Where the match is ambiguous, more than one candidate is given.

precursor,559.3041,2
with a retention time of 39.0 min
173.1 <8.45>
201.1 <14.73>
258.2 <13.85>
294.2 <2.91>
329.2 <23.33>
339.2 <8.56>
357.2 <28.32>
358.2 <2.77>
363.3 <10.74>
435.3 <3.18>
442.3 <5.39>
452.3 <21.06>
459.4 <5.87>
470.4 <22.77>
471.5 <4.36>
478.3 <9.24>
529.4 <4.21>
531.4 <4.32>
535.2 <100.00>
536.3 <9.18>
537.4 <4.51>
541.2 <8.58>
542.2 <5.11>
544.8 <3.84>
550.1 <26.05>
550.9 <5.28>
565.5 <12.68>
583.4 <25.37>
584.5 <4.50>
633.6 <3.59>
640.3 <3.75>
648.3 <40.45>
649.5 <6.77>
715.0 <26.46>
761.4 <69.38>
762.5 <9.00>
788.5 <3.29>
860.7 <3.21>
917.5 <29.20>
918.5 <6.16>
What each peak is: y3 = 363.3 | y4 = 478.3 | y5 = 535.2 | y6 = 648.3 | y7 = 761.4 | y9 = 917.5 | y9^2 = 459.4 | b2 = 201.1 | b3 = 258.2 | b4 = 357.2 | b5 = 470.4 | b6 = 583.4 | b4-H2O = 339.2 | b5-H2O = 452.3 | b6-H2O = 565.5 | a2 = 173.1 | a4 = 329.2 | a5 = 442.3 | precursor-H2O^2 = 550.1 | b4 13C = 358.2 | b5 13C = 471.5 | y5 13C = 536.3 | b6 13C = 584.5 | y6 13C = 649.5 | y7 13C = 762.5 | y9 13C = 918.5
Top hit: SLGVILGDGMR
Posterior probability: 0.99
Runners-up: nothing close
PTMs: none | Molecular formula: C47H84N14O15S | Monoisotopic mass: 1116.5961 Da | Precursor error: -2.2 ppm | Bonds covered: 7 of 10 | Source protein: Uncharacterized protein (Tb08.5H5.160, Q57UK9) | Residues: 307-317 | Organism: Trypanosoma brucei | Order not fixed by the main ion series: S1-L2, G9-R11

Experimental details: Sample origin: Trypanosoma brucei brucei TREU927. Recorded for this sample: strain: TREU927; material: affinity-purified mitoribosomal small subunit assembly intermediate. The sample was digested using trypsin. These spectra were measured on LTQ Orbitrap Elite. Fragments were measured at unit resolution, so match them within 0.5 m/z.